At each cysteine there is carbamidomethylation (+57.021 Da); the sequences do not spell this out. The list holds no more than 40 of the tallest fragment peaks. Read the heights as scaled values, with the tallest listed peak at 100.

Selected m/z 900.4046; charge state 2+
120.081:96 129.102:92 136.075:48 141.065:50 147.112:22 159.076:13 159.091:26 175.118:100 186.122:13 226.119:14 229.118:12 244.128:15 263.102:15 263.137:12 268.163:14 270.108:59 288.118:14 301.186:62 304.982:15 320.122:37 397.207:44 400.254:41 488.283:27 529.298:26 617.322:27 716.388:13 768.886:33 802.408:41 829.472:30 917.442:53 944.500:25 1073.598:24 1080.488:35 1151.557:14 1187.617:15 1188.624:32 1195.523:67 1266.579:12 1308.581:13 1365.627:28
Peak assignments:
| m/z | ion |
|---|---|
| 120.081 | Imm-F |
| 129.102 | y1-H2O |
| 1195.523 | y10 |
| 301.186 | y3 |
| 270.108 | b3-H2O |
| 917.442 | y8 |
| 141.065 | b2-H2O |
| 136.075 | Imm-Y |
| 400.254 | y4 |
| 802.408 | y7 |
| 1080.488 | y9 |
| 1365.627 | y12 |
| 159.091 | Imm-W |
| 529.298 | y5 |
| 147.112 | y1 |
| 288.118 | b3 |
| 159.076 | b2 |
| 229.118 | internal ID |
Putative peptide: GTEFGIDYN[Deamidated]SWEVGPK
Confidence: 99%
Modifications: deamidation on N9 | Molecular formula: C82H114N18O28 | Calculated monoisotopic mass: 1798.8050 Da | Error: -5.7 ppm | Bond coverage: 11 of 15 | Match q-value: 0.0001 | Protein match: Protein AAR2 homolog (Aar2, Q9D2V5) | Order taken from the database: G1-T2, G5-I6, S10-W11, G14-P15

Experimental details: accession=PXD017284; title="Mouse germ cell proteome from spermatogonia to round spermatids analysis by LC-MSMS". The origin of the sample is Mus musculus. Conditions of this sample: material: male germ cells; fraction: fraction 1. The peptides result from digestion with trypsin. Acquisition details: instrument Q Exactive HF, fragmentation HCD.